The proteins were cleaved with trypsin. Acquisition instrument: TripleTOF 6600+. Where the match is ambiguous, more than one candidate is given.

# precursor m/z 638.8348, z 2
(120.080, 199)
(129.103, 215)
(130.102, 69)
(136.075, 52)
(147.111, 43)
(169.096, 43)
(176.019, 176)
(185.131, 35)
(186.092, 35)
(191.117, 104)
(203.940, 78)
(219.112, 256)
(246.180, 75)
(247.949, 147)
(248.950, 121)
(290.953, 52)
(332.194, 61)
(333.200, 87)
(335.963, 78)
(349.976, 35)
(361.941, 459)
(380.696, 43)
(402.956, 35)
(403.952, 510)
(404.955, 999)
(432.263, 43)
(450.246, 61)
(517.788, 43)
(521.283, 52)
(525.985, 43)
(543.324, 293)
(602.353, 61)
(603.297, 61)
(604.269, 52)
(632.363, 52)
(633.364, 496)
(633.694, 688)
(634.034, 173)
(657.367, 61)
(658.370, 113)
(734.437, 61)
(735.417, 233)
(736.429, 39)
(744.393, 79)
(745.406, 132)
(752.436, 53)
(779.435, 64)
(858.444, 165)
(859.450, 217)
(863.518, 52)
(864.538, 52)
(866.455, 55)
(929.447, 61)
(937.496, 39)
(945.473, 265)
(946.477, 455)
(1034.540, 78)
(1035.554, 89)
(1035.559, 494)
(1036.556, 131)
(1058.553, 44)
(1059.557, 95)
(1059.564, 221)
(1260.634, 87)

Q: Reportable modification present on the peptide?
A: No reportable modification.

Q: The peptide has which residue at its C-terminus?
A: R = arginine.

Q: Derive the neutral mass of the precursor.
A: 1275.655 Da, i.e. (m/z − 1.00728) × 2.

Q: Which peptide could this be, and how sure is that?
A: {"FALSNSNPSALR": "high, 99%"}

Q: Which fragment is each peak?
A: 543.32 (y5); 657.37 (y6); 744.39 (y7); 858.44 (y8); 945.47 (y9); 1058.55 (y10); 219.11 (b2); 332.19 (b3); 191.12 (a2); 120.08 (Imm-F)

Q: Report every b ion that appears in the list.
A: b2 and b3.

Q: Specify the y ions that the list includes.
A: y5, y6, y7, y8, y9 and y10.

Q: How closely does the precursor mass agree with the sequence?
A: Expected m/z 638.8359; deviation -1.6 ppm.

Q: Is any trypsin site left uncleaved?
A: There are none.